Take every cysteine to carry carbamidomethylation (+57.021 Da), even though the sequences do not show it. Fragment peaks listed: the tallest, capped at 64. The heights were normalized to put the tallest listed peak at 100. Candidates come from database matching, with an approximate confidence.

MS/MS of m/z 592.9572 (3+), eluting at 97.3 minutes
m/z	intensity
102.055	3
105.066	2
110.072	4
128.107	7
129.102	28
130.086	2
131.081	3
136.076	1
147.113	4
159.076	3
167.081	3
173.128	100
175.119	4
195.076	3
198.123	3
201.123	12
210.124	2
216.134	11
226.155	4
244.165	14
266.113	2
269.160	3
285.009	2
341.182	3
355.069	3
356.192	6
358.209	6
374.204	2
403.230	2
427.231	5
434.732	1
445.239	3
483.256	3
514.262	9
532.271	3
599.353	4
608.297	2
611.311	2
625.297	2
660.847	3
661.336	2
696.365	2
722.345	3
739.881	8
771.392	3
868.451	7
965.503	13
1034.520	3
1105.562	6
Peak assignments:
147.113  y1 +K
244.165  y2 +P
358.209  y3 +N
599.353  y5 +LQ
771.392  y7 +GD
868.451  y8 +P
434.732  y8++
965.503  y9 +P
483.256  y9++
201.123  b2 +SI
129.102  y1-H2O
130.086  y1-NH3
226.155  y2-H2O
696.365  y6-H2O
1034.520  y10-H3PO4
1105.562  y11-H3PO4
660.847  y13-H3PO4++
739.881  y15-H3PO4++
341.182  b4-H2O
661.336  b14-H3PO4++
173.128  a2
131.081  internal-SA-CO
159.076  internal-SA
198.123  internal-SK-H2O
216.134  internal-SK
356.192  internal-LQN
374.204  internal-SASK
625.297  internal-PGDLQN
Top hit: SISASKAS(+79.97)PPGDLQNPK, probability 98%
Modified residues: phosphorylation on S8
Share of listed intensity explained: 80%
Bond coverage: 8 of 16
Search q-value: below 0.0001
Source protein: DNA fragmentation factor subunit alpha (DFFA, O00273)
Stretches of unproven order: S1-I2, S3-S8, G11-D12, L13-Q14

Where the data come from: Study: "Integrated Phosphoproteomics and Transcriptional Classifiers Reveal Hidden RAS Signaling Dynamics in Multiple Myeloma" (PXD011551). Source organism: Homo sapiens. Sample conditions: health: multiple myeloma; strain: AMO-1; extract: phosphopeptide enrichment (Fe3+-IMAC). Peptides were produced with trypsin as the protease. Instrument: Q Exactive Plus, HCD.